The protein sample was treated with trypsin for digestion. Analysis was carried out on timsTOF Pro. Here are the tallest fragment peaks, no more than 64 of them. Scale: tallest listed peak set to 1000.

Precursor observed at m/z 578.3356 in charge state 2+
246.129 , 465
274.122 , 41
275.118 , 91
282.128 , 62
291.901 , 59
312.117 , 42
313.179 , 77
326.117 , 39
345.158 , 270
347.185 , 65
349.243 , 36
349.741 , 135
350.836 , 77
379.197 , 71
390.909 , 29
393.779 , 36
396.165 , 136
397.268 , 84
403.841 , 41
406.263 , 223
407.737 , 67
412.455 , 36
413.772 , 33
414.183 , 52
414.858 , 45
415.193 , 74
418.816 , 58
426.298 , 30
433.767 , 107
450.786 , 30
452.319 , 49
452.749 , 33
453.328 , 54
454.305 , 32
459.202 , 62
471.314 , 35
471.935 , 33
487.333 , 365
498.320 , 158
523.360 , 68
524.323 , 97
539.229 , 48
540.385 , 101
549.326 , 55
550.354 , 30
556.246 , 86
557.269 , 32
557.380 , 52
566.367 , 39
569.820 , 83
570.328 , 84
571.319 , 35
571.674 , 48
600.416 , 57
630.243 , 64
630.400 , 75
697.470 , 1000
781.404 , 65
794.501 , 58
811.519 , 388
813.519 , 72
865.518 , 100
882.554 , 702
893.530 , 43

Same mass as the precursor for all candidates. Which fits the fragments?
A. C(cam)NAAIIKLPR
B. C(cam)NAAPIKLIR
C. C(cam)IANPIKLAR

C(cam)IANPIKLAR, candidate C. b and y ions matched: 1 for A, 1 for B and 12 for C.

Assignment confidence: 0.99
Assignments:
a2 246.129
b2 274.122
b3 345.158
y6^2+ 349.243
y7^2+ 406.263
internal-PIKL 452.319
b4 459.202
y4 487.333
y9^2+ 498.320
internal-PIKLA 523.360
b5-NH3 539.229
b5 556.246
precursor-NH3^2+ 569.820
y5 600.416
y6 697.470
y7-NH3 794.501
y7 811.519
y8-NH3 865.518
y8 882.554